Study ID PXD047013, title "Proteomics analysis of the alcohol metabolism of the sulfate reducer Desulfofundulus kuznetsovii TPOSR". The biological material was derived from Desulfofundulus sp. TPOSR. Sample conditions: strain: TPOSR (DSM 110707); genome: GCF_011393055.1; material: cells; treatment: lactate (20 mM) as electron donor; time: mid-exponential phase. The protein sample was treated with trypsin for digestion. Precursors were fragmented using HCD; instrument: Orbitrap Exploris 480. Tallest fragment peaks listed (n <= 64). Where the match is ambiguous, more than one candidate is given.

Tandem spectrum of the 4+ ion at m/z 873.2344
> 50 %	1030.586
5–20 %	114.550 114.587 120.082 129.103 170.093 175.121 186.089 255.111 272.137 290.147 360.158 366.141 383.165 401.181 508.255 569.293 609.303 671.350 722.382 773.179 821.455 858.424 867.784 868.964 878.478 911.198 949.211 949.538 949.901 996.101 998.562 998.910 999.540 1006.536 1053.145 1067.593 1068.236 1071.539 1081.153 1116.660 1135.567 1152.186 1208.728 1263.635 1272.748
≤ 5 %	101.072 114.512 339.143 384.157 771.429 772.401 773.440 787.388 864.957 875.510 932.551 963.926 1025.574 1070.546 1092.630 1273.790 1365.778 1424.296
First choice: GGTGQPFDWQLAAGLKLSRPLILAGGLTPENVGR
Estimated confidence: 90%
Molecular formula: C157H253N45O45 | Precursor error: +5.5 ppm | Source protein: N-(5'-phosphoribosyl)anthranilate isomerase (trpF, A0A1M6HGQ9) | Position in protein: 131-164 | Precursor neutral mass: 3488.908 Da
Peak identities: 101.072 [imm(Q)] | 120.082 [imm(F)] | 175.121 [y1] | 186.089 [int GQ] | 255.111 [b4-H2O] | 360.158 [int PFD] | 383.165 [b5-H2O] | 384.157 [b5-NH3] | 401.181 [b5] | 671.350 [y6] | 772.401 [y7] | 868.964 [precursor-NH3^4] | 875.510 [y17^2] | 949.211 [y27^3] | 949.538 [y27^3 M+1] | 996.101 [y19^2] | 999.540 [y10] | 1030.586 [y29^3] | 1070.546 [y11] | 1081.153 [y21^2] | 1116.660 [y22^2] | 1152.186 [y23^2] | 1208.728 [y24^2] | 1272.748 [y25^2] | 1365.778 [y26^2]
Probable co-eluting peptide: SVDPAVLEM[Oxidation]IDVAQEQGVITAFDR, 3+, precursor 873.78. Ions: 290.147 [y2] | 508.255 [y4] | 569.293 [b6] | 609.303 [y5] | 821.455 [y7] | 878.478 [y8] | 1006.536 [y9] | 1071.539 [b10] | 1263.635 [y11]